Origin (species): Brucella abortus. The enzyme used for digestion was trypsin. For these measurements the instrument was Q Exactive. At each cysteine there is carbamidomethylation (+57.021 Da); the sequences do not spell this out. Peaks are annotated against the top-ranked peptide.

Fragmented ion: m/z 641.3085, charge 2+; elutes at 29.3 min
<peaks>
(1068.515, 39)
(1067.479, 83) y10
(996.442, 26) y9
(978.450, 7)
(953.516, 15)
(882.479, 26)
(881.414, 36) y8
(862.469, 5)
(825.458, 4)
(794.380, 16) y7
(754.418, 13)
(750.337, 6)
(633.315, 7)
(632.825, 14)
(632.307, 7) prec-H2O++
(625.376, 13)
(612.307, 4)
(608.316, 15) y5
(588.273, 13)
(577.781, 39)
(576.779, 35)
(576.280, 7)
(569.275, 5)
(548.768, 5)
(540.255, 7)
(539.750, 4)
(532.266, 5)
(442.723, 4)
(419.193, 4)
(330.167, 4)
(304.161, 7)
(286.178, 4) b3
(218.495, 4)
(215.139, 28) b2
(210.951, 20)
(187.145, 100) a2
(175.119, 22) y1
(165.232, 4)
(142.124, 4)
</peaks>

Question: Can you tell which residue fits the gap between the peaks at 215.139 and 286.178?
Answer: A residue mass of 71.037, that of alanine (A), matches the observed gap of 71.039.

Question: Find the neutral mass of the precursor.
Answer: 1280.602 Da, found by subtracting 1.00728 from the m/z and multiplying the difference by 2.

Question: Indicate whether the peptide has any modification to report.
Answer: No reportable modification.

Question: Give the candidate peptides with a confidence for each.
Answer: TIADSGEGYVNR, probability 99%
Likely co-fragmented peptide: LTDAGAETVIHR (2+), giving 330.167 (b3), 625.376 (y5), 754.418 (y6), 825.458 (y7), 882.479 (y8), 953.516 (y9)